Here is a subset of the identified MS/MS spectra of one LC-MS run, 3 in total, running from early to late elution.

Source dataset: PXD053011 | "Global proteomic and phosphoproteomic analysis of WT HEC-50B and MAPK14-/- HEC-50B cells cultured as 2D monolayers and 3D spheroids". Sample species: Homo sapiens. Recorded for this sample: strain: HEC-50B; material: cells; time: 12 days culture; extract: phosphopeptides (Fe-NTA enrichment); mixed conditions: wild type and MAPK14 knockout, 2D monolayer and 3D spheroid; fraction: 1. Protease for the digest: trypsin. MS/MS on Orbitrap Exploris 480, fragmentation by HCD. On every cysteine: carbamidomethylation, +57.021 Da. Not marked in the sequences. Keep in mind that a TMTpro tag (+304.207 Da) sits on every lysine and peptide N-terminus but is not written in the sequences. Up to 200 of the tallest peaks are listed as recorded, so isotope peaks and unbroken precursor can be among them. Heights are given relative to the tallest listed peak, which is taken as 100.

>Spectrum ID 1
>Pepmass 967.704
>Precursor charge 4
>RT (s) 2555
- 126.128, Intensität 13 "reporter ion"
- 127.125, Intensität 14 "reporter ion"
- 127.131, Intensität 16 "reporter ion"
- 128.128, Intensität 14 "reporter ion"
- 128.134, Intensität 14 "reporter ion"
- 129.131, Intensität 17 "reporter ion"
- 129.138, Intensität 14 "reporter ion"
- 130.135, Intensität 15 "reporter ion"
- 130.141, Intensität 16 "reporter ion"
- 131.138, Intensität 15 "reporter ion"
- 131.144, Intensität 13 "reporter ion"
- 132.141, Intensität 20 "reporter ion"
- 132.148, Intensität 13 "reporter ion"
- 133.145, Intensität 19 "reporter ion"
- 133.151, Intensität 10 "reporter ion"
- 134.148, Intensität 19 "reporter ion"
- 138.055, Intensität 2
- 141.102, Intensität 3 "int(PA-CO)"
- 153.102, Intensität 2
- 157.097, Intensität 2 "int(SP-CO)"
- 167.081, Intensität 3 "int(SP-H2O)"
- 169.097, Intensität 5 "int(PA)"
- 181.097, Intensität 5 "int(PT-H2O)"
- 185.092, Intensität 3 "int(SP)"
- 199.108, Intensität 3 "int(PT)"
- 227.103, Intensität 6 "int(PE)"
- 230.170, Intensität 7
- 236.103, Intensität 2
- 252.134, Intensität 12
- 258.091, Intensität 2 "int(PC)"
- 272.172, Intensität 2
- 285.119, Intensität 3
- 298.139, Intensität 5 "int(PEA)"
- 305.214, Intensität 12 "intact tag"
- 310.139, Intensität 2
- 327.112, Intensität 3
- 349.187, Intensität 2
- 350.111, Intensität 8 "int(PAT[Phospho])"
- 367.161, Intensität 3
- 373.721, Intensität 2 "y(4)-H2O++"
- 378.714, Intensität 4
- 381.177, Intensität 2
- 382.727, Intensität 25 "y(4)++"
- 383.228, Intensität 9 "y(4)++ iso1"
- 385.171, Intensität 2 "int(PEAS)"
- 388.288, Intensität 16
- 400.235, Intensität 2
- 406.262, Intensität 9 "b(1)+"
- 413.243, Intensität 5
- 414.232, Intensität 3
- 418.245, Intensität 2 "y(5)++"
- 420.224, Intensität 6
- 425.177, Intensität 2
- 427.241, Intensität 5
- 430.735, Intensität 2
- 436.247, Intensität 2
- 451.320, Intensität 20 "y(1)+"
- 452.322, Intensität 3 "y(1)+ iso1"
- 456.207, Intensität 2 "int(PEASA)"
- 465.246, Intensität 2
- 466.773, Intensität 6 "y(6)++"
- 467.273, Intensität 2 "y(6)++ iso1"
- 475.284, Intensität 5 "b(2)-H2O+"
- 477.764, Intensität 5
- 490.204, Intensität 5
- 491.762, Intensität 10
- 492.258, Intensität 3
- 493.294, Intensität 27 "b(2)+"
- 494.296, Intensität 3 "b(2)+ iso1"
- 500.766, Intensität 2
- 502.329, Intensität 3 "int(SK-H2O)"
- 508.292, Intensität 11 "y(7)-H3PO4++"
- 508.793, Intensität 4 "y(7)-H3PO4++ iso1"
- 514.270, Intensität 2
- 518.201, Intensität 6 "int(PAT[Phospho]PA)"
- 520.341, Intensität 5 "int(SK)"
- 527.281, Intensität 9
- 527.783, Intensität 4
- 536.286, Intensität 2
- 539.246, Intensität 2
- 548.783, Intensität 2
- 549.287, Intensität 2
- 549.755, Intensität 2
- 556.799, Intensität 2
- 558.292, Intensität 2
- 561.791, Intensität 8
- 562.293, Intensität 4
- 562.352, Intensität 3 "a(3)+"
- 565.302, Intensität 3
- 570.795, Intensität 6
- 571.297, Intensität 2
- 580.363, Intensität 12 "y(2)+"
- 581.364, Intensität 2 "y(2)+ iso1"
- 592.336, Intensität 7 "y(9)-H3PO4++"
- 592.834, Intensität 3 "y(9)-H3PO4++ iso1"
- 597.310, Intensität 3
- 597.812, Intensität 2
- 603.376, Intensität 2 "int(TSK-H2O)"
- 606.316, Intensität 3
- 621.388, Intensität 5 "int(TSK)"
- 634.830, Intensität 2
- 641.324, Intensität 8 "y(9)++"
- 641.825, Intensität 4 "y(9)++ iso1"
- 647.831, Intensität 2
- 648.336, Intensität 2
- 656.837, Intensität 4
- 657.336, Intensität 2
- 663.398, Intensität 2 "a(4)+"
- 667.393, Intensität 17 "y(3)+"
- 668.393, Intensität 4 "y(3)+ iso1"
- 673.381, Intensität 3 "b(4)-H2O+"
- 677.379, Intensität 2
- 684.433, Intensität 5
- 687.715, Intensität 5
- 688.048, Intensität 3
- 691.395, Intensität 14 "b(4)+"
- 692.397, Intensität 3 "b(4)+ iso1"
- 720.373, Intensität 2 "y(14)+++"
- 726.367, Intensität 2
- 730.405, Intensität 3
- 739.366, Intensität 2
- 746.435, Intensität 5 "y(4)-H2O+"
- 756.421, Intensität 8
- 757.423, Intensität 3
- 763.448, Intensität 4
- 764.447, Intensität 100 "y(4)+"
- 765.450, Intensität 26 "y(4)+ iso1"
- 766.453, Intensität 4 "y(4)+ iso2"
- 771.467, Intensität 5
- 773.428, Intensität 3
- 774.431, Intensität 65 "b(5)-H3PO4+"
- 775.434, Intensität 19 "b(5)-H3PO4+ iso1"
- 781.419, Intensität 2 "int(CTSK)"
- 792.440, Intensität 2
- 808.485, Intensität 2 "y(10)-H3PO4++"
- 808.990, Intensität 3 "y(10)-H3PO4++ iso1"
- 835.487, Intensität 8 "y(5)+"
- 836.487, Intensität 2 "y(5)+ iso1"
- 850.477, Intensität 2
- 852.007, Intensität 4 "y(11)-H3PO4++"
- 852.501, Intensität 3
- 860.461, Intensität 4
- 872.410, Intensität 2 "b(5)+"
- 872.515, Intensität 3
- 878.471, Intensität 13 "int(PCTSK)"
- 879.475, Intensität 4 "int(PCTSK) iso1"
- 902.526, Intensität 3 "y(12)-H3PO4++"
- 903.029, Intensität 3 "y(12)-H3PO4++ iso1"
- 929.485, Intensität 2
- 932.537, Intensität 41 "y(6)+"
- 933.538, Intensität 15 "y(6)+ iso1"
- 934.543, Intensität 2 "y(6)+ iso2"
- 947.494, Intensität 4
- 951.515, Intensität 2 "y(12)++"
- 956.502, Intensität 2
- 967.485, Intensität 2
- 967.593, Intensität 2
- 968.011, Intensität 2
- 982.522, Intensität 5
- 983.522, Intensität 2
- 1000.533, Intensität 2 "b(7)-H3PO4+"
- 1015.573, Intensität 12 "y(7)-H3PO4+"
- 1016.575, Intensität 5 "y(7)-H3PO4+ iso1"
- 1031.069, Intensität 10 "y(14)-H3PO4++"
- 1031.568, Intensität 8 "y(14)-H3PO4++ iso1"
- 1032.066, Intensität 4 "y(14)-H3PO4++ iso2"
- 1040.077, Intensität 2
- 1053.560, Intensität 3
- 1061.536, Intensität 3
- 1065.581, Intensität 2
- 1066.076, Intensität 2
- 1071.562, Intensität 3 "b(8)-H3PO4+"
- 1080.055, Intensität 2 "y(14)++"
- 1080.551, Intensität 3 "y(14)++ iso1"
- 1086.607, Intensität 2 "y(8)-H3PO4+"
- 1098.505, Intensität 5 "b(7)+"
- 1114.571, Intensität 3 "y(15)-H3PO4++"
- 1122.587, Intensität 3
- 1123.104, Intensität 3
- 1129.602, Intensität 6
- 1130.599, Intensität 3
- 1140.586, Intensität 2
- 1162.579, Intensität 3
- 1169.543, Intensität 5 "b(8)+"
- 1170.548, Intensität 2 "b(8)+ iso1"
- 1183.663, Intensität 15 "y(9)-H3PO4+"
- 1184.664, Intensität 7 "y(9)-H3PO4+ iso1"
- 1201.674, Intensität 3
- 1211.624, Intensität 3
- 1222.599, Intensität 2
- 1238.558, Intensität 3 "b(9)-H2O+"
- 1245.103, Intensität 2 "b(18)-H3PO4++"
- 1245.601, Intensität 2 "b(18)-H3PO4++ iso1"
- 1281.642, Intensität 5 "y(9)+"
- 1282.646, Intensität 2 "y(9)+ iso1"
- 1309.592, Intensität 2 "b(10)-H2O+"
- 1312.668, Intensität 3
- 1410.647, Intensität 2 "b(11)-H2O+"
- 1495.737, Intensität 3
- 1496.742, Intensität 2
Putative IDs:
  TSPTT[Phospho]PEASATNS[Phospho]PCTSKPAT[Phospho]PAPSEK: 0.85
  TSPTT[Phospho]PEAS[Phospho]ATNSPCTSKPAT[Phospho]PAPSEK: 0.10
Same sequence; the site is what is uncertain.

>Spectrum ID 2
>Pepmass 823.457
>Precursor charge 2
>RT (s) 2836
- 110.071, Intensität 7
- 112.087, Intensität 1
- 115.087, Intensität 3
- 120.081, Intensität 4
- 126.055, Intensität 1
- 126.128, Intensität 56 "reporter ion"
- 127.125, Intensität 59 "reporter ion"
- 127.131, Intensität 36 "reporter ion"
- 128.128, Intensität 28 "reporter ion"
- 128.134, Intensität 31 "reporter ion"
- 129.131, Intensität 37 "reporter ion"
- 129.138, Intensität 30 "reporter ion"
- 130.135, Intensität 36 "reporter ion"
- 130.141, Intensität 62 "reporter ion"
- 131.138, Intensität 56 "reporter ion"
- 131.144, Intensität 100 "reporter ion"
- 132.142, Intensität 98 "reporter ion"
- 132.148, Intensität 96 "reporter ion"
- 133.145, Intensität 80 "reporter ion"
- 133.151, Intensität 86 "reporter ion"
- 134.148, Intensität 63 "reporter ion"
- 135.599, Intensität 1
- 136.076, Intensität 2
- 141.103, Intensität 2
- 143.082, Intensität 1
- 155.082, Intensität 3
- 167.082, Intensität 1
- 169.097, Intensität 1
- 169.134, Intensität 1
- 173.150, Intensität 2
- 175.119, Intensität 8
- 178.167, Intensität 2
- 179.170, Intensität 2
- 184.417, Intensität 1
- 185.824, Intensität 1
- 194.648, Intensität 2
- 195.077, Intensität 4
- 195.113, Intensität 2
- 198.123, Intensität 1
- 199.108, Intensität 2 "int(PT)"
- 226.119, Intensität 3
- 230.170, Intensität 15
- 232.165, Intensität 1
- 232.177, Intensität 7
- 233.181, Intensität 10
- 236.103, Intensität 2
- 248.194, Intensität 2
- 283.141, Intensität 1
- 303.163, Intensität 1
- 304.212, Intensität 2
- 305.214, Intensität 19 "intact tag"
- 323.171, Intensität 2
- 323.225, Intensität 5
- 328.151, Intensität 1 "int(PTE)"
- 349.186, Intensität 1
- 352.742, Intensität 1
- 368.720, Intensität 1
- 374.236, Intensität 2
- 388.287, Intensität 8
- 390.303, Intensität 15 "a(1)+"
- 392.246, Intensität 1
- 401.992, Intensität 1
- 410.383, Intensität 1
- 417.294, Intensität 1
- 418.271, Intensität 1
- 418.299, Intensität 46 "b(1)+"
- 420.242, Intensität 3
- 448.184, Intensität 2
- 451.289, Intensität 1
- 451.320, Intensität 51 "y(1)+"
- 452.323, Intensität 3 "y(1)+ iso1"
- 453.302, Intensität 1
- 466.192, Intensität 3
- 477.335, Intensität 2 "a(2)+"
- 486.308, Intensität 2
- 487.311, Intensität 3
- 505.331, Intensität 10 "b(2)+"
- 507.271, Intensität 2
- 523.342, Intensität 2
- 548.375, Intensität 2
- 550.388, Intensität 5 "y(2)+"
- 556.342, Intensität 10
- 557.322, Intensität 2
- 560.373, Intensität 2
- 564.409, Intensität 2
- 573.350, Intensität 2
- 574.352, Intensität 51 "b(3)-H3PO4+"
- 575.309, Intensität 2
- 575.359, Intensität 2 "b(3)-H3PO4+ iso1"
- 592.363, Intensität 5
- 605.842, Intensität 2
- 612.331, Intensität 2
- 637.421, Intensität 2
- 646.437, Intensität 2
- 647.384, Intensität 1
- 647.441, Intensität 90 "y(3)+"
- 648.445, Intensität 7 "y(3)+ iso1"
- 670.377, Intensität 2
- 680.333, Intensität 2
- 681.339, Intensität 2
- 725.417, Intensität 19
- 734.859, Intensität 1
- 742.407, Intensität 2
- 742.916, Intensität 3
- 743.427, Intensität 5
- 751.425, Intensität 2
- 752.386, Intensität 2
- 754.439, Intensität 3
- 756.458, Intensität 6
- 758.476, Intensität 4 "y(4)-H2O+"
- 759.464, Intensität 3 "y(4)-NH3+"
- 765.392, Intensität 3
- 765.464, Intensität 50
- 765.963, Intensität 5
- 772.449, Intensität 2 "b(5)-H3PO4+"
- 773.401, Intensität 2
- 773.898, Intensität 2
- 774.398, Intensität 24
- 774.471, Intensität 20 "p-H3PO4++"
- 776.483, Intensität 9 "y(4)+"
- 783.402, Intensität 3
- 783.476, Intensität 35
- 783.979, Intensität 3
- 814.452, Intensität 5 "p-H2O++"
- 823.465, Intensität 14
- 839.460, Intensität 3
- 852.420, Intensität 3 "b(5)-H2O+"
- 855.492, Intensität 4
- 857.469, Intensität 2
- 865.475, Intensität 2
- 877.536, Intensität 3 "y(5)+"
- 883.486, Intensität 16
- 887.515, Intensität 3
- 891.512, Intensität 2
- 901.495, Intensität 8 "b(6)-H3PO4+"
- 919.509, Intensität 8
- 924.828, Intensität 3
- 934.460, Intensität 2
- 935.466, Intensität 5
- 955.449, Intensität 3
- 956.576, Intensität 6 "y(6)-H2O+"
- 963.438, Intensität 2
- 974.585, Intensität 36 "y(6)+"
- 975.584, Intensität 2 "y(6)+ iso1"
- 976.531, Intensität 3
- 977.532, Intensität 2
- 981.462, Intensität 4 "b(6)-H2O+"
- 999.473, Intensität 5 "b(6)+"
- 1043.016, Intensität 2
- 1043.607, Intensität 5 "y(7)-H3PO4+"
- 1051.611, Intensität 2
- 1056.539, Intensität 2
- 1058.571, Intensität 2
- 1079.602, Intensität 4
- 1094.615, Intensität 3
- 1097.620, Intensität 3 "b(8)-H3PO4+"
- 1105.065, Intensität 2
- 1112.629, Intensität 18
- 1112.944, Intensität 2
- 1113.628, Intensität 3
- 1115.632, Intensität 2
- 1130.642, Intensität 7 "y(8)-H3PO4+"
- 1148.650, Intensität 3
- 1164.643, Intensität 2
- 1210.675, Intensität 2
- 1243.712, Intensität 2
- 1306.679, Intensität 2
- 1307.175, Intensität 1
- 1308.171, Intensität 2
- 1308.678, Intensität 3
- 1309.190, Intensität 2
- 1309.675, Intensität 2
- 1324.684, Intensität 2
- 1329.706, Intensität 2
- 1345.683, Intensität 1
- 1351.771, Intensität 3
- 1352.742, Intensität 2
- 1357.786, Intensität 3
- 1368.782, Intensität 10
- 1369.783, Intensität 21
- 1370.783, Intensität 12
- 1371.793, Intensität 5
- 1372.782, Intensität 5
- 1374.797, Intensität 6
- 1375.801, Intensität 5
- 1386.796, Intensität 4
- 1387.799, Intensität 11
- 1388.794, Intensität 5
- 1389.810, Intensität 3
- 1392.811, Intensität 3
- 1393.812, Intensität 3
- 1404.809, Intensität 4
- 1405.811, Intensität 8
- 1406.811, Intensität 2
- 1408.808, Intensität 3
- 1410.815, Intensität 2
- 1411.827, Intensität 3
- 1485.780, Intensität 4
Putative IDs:
  LSS[Phospho]PTEPVK: 0.99

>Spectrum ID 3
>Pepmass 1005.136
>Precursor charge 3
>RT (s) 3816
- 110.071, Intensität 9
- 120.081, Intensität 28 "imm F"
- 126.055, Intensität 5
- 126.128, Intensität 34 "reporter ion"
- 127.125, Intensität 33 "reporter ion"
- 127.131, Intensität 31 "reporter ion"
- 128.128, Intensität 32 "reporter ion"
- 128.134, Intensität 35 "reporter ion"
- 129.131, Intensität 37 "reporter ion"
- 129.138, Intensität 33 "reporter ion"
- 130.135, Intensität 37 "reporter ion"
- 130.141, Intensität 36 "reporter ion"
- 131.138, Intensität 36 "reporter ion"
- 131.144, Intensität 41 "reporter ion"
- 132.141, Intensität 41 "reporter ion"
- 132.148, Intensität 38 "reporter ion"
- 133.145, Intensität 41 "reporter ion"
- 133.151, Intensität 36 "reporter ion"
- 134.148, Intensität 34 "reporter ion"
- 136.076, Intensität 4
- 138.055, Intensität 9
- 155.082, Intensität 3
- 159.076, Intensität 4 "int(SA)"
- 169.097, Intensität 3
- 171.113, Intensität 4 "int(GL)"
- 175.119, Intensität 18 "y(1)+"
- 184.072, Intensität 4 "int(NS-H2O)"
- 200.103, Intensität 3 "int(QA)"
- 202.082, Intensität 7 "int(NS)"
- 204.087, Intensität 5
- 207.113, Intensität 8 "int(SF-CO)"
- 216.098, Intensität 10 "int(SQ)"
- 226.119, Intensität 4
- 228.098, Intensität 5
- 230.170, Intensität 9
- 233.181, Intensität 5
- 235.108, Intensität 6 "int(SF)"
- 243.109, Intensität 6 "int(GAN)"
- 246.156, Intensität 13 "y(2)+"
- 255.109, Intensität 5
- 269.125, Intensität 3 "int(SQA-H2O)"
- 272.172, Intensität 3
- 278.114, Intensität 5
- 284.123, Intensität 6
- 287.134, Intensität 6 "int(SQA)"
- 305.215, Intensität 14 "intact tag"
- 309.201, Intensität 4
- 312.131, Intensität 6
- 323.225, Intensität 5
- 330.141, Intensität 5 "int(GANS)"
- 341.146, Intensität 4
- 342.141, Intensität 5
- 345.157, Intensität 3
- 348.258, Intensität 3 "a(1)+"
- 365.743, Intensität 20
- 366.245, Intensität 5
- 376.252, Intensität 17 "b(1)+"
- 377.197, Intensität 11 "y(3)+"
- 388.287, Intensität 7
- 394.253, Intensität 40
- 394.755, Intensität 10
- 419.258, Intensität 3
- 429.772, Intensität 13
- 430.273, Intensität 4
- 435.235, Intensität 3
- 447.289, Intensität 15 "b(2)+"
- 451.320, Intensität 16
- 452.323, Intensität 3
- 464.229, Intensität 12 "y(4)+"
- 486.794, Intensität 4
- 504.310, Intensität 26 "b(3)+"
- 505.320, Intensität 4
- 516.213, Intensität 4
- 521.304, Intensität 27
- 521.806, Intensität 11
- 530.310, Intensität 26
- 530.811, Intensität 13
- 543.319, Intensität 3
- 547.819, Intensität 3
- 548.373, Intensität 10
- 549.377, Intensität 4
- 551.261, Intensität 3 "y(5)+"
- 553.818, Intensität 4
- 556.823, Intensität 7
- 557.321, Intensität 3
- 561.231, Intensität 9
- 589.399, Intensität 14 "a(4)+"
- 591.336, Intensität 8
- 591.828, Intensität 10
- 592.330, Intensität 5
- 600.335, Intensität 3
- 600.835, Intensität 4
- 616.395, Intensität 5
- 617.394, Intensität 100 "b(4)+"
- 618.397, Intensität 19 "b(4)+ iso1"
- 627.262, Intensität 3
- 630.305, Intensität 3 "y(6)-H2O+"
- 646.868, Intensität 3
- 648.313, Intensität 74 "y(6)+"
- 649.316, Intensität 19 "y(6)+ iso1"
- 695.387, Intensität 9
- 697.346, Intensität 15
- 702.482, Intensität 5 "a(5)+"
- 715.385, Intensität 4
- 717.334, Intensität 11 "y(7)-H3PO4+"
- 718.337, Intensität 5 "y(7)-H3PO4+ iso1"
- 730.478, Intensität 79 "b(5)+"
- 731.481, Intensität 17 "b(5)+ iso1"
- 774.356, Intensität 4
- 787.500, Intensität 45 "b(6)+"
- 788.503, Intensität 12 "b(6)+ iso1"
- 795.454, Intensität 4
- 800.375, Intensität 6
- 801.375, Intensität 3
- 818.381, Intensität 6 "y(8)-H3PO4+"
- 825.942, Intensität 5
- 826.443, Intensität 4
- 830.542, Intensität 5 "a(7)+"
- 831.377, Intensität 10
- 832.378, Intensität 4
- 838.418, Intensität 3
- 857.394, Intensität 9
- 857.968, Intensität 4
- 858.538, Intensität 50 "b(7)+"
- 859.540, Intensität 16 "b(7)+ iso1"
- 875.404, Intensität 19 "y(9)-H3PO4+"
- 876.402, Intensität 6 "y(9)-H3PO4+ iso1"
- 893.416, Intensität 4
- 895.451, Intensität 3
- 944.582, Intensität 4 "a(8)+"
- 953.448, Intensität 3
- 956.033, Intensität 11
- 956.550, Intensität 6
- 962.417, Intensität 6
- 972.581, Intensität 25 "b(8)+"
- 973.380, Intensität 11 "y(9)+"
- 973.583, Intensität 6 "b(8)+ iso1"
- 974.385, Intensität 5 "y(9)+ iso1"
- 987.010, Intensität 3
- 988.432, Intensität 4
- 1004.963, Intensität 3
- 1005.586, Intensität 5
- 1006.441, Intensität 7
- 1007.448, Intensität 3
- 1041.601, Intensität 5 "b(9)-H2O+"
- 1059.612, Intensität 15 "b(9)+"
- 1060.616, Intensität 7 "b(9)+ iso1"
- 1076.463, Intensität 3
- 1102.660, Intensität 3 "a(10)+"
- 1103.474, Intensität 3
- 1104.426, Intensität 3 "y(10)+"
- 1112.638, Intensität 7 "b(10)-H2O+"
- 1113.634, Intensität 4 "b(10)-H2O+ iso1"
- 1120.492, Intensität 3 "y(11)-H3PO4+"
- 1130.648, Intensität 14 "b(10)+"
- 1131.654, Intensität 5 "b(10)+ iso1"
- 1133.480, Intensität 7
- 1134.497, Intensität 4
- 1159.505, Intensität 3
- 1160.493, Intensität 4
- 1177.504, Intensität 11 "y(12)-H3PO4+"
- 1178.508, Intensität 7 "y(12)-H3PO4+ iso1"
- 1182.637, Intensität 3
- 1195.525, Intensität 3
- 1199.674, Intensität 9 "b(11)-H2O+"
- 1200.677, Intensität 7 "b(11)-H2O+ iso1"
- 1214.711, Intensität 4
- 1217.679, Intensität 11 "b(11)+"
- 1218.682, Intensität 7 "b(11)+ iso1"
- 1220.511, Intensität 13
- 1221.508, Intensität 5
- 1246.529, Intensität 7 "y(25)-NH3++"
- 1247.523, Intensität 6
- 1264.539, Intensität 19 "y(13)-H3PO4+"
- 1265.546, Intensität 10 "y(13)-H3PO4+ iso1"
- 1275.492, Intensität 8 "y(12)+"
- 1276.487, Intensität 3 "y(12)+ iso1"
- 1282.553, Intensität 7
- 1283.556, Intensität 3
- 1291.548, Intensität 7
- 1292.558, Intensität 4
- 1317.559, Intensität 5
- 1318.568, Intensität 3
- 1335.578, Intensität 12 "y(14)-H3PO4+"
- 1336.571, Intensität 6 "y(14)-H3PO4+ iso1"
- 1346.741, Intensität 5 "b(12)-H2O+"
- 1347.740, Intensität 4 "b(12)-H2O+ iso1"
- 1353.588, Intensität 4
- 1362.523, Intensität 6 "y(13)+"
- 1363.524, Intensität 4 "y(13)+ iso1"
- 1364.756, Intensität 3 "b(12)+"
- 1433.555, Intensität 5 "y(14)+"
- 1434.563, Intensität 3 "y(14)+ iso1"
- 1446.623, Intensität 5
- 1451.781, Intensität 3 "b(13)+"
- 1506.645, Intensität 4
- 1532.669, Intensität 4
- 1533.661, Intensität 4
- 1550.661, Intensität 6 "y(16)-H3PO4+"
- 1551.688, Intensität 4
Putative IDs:
  AAGLLGANSASFSQASGNMGTS[Phospho]PSSMAR isolated at M+1: 0.98